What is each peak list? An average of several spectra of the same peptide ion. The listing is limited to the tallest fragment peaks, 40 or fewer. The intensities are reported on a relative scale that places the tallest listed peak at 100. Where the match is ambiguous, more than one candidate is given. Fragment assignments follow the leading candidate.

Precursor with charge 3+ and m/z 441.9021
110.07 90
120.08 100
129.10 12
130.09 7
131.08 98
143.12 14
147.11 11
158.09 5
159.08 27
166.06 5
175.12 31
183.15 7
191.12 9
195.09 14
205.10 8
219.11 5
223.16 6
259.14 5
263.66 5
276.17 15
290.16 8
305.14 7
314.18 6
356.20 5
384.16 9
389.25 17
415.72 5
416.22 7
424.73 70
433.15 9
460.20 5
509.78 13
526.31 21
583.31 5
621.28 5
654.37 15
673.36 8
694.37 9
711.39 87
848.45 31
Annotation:
y1 +R 175.12
y2 +T 276.17
y3 +I 389.25
y4 +H 526.31
y4^2+ 263.66
y5 +Q 654.37
y6 +G 711.39
y6^2+ 356.20
y7 +H 848.45
y7^2+ 424.73
y9^2+ +GI 509.78
y10^2+ +F 583.31
b2 +SA 159.08
y1-NH3 158.09
y2-NH3 259.14
y6-NH3 694.37
y7-H2O^2+ 415.72
y7-NH3^2+ 416.22
a2 131.08
internal AF-CO 191.12
internal HG 195.09
internal FG 205.10
internal AF 219.11
internal HGQH 460.20
Imm-H 110.07
Imm-F 120.08
Candidate: SAFGIHGQHITR [99%]
Calculated mass: 1322.6844 Da
Bonds covered: 9 of 11
From protein: Acetolactate synthase isozyme 2 large subunit (ilvG, P0DP90)

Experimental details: The sample analysed here came from Escherichia coli. Fragmentation used: HCD.